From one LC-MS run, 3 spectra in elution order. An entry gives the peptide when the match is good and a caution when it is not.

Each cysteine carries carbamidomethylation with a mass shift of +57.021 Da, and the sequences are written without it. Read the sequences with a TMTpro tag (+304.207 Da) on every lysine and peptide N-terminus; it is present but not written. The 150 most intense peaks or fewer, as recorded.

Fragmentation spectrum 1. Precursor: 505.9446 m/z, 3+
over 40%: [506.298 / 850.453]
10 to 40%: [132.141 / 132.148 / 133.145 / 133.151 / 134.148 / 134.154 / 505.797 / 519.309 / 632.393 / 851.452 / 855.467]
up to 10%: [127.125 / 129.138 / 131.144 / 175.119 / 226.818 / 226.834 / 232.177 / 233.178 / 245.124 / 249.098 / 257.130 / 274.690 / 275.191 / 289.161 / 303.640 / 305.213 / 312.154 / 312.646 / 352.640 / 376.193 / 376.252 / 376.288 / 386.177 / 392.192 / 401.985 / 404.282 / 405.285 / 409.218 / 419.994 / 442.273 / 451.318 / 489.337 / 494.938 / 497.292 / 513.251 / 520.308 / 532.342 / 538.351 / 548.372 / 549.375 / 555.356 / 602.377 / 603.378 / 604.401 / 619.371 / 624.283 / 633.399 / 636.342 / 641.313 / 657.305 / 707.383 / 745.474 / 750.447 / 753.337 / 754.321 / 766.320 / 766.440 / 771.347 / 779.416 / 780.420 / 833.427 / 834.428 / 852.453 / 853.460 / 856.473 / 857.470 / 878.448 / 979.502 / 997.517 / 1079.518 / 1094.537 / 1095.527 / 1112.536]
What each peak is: none
Assignment: unidentified
Precursor neutral mass: 1514.812 Da

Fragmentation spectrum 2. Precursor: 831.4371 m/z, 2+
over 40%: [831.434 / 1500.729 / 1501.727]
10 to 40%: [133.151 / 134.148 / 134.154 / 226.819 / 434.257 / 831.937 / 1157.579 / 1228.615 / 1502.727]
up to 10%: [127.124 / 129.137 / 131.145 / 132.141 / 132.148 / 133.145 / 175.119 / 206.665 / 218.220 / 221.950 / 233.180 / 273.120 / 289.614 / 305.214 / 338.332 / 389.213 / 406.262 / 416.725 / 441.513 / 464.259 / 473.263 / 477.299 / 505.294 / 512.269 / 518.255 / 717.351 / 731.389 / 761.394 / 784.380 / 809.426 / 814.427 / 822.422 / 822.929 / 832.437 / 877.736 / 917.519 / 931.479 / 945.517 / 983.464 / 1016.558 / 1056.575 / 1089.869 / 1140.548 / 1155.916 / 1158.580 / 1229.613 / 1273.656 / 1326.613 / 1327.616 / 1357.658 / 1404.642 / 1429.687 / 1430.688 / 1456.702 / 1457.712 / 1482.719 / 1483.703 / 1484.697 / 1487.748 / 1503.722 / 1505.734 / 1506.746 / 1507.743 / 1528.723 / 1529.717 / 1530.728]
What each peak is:
175.119	y1 +R
389.213	y3 +VD
518.255	y4 +E
717.351	y6 +AQ
931.479	y8 +TL
1157.579	y10 +PQ[Deamidated]
1228.615	y11 +A
434.257	b1 +E
505.294	b2 +A
731.389	b4 +PQ[Deamidated]
945.517	b6 +TL
1016.558	b7 +A
1273.656	b9 +QE
1487.748	b11 +VD
273.120	y2-NH3
1140.548	y10-NH3
814.427	b5-H2O
406.262	a1
477.299	a2
917.519	a6
822.422	parent-H2O^2
822.929	parent-NH3^2
831.434	parent^2
512.269	int(PQ[Deamidated]TLA)
305.214	tag ion
127.124	tag reporter
129.137	tag reporter
131.145	tag reporter
132.141	tag reporter
132.148	tag reporter
133.145	tag reporter
133.151	tag reporter
134.148	tag reporter
134.154	tag reporter
831.937	parent^2 isotope
832.437	parent^2 2nd isotope
1158.580	y10 isotope
1229.613	y11 isotope
Assignment: EAPQ[Deamidated]TLAQEVDR (confidence 0.98)
PTMs: deamidation on Q4 | Monoisotopic mass: 1660.8593 Da | Precursor neutral mass: 1660.860 Da

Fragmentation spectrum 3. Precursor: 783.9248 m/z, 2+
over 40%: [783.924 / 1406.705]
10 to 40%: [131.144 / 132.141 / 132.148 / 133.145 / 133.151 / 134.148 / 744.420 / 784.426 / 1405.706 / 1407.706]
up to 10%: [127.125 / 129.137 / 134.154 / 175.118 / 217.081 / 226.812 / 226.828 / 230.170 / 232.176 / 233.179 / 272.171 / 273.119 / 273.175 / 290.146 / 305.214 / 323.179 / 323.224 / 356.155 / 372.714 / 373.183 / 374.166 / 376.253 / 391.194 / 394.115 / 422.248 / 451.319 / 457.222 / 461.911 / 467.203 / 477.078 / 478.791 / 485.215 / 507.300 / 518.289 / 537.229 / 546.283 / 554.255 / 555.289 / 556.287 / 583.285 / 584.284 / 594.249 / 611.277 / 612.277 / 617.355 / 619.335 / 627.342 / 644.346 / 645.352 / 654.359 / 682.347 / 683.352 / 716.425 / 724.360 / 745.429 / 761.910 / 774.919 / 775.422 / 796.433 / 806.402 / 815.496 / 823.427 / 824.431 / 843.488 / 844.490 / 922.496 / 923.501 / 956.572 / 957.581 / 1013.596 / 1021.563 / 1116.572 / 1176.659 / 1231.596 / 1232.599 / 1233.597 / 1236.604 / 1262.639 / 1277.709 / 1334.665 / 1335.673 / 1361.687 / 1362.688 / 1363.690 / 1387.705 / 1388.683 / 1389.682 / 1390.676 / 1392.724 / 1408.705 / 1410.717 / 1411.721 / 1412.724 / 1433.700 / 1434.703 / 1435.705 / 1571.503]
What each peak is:
175.118	y1 +R
290.146	y2 +D
391.194	y3 +T
554.255	y4 +Y
611.277	y5 +G
724.360	y6 +L
823.427	y7 +V
922.496	y8 +V
1021.563	y9 +V
546.283	b3 +D[Dehydrated]GS
645.352	b4 +V
744.420	b5 +V
843.488	b6 +V
956.572	b7 +L
1013.596	b8 +G
1176.659	b9 +Y
1277.709	b10 +T
1392.724	b11 +D
273.119	y2-NH3
373.183	y3-H2O
374.166	y3-NH3
537.229	y4-NH3
594.249	y5-NH3
806.402	y7-NH3
627.342	b4-H2O
518.289	a3
617.355	a4
716.425	a5
815.496	a6
774.919	parent-H2O^2
783.924	parent^2
305.214	tag ion
127.125	tag reporter
129.137	tag reporter
131.144	tag reporter
132.141	tag reporter
132.148	tag reporter
133.145	tag reporter
133.151	tag reporter
134.148	tag reporter
134.154	tag reporter
612.277	y5 isotope
745.429	b5 isotope
775.422	parent-H2O^2 isotope
784.426	parent^2 isotope
824.431	y7 isotope
844.490	b6 isotope
923.501	y8 isotope
957.581	b7 isotope
Assignment: D[Dehydrated]GSVVVLGYTDR (confidence 0.50); or DGS[Dehydrated]VVVLGYTDR (confidence 0.35)
Localization is not certain.
Precursor neutral mass: 1565.835 Da

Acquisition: Enzyme: trypsin. Tandem mass spectra were obtained on Orbitrap Fusion Lumos.